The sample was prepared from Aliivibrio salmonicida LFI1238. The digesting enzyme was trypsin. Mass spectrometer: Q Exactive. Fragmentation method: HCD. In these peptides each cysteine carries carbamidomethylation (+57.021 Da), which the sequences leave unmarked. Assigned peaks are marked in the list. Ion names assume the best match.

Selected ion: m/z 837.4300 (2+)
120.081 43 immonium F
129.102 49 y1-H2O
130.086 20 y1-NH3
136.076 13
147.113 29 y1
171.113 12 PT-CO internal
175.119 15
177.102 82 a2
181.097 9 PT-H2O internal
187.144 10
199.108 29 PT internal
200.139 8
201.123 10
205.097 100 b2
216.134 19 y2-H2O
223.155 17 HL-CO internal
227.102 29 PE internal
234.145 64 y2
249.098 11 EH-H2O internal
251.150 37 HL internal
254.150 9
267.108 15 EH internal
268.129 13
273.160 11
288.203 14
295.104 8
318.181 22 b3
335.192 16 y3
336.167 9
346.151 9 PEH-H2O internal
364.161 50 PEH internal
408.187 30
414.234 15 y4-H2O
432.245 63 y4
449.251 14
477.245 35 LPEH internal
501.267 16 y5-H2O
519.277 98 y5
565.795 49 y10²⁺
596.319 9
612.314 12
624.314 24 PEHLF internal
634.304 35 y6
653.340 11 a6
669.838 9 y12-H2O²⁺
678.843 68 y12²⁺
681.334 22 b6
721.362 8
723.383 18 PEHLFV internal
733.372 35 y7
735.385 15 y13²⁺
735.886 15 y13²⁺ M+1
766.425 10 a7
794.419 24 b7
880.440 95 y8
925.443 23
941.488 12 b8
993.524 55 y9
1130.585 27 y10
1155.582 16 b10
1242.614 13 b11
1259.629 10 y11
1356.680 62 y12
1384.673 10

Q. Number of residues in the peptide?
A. It contains 15 residues.

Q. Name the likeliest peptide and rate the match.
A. GFLPEHLFVDSPTSK
Estimated confidence: high

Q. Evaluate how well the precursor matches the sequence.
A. The calculated value is m/z 837.4303, and the resulting error is -0.4 ppm.

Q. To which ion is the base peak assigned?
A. For m/z 205.097, the assignment is b2: the first 2 residues (GF), charge 1+.